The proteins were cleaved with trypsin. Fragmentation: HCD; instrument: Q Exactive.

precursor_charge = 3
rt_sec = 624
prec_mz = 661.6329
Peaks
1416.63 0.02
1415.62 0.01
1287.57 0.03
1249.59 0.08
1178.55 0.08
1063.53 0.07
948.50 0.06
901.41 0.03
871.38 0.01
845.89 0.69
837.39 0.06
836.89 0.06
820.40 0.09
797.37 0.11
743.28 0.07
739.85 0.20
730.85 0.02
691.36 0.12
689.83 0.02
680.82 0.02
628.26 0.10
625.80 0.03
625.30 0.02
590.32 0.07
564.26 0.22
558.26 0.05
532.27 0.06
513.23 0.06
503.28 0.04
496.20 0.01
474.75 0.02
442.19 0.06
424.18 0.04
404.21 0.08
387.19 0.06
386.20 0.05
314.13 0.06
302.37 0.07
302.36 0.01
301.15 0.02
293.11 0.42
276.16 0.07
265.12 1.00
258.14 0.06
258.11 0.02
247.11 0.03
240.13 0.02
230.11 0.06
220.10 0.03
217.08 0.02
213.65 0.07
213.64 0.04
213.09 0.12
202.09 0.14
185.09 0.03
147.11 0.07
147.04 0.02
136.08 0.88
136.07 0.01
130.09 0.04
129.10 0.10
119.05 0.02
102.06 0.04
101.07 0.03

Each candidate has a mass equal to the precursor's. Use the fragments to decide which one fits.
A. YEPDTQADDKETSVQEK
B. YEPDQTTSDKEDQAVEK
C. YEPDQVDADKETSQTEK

Answer: A, YEPDTQADDKETSVQEK. Matched b and y ions by option: 18 for A, 8 for B and 6 for C.

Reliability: almost certain, 99%
Assigned peaks: imm(Q) = 101.07 | imm(E) = 102.06 | y(1)-H2O = 129.10 | y(1)-NH3 = 130.09 | imm(Y) = 136.08 | y(1) = 147.11 | internal-PD-CO = 185.09 | internal-PD = 213.09 | internal-DT = 217.08 | internal-TQ = 230.11 | internal-QE = 258.11 | y(2)-H2O = 258.14 | a(2) = 265.12 | y(2) = 276.16 | b(2) = 293.11 | internal-TQA = 301.15 | internal-PDT = 314.13 | y(3)-H2O = 386.20 | y(3)-NH3 = 387.19 | y(3) = 404.21 | internal-PDTQ = 442.19 | y(8)^2 = 474.75 | y(4) = 503.28 | internal-PDTQA = 513.23 | y(9)^2 = 532.27 | y(15)^3 = 564.26 | y(5) = 590.32 | y(11)^2 = 625.30 | y(11)^2 M+1 = 625.80 | internal-PDTQAD = 628.26 | y(12)-NH3^2 = 680.82 | y(6) = 691.36 | y(13)-H2O^2 = 730.85 | y(13)^2 = 739.85 | y(14)^2 = 797.37 | y(7) = 820.40 | y(15)-H2O^2 = 836.89 | y(15)-NH3^2 = 837.39 | y(15)^2 = 845.89 | y(16)-H2O^2 = 901.41 | y(8) = 948.50 | y(9) = 1063.53 | y(10) = 1178.55 | y(11) = 1249.59